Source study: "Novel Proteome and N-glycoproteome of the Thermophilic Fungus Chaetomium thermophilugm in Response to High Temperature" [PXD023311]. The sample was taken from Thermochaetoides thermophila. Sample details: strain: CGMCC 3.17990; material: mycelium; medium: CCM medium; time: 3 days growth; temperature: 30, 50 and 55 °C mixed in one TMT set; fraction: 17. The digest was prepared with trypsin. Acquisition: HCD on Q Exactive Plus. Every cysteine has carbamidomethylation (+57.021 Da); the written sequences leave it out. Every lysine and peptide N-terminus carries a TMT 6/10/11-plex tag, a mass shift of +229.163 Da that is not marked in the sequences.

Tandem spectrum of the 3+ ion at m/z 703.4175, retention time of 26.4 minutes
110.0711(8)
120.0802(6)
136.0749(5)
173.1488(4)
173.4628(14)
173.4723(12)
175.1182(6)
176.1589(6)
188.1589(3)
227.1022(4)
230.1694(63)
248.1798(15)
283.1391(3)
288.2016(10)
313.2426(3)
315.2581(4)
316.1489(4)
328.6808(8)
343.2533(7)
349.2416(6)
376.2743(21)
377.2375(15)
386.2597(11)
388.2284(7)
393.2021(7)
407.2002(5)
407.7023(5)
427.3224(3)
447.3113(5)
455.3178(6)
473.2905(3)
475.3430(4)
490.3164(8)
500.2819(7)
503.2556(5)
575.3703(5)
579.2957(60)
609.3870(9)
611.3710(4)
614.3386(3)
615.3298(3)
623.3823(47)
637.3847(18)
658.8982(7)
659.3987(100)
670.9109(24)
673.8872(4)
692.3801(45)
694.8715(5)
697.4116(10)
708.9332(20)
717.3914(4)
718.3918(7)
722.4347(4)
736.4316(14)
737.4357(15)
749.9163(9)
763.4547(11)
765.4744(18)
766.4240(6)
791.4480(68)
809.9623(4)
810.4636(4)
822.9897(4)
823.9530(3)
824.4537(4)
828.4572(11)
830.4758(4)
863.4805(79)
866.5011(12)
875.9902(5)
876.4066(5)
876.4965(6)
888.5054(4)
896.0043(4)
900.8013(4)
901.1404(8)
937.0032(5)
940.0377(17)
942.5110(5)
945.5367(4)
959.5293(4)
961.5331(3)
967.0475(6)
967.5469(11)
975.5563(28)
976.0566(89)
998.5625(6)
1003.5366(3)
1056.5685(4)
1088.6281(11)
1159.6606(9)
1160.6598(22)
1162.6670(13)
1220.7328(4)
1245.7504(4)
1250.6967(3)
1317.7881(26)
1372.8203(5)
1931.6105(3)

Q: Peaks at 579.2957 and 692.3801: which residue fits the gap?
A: The gap is 113.0844, which matches leucine or isoleucine (L/I), residue mass 113.0841.

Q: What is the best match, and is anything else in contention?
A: FSDLVPKPEFNK
Confidence: 99%

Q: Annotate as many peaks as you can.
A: 376.2743 is y1 | 490.3164 is y2 | 637.3847 is y3 | 766.4240 is y4 | 863.4805 is y5 | 1220.7328 is y6 | 1317.7881 is y7 | 659.3987 is y7++ | 708.9332 is y8++ | 765.4744 is y9++ | 822.9897 is y10++ | 866.5011 is y11++ | 377.2375 is b1 | 579.2957 is b3 | 692.3801 is b4 | 791.4480 is b5 | 888.5054 is b6 | 1245.7504 is b7 | 623.3823 is b7++ | 736.4316 is b9++ | 809.9623 is b10++ | 473.2905 is y2-NH3 | 349.2416 is a1 | 763.4547 is a5 | 697.4116 is precursor-H2O+++ | 227.1022 is int PE | 316.1489 is int SDL | 427.3224 is int PK-CO | 455.3178 is int PK | 120.0802 is imm(F) | 230.1694 is cleaved tag | 810.4636 is b10++ isotope

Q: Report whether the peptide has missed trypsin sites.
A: Count: 0.

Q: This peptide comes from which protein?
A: Acyl-protein thioesterase 1 (CTHT_0012390, G0S154, Chaetomium thermophilum), residues 160 to 171.

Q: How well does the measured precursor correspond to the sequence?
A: m/z (calc) = 703.4168; error = +1.0 ppm.

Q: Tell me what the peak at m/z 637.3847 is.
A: The m/z 637.3847 peak is y3, meaning the last 3 residues (FNK), charge 1+.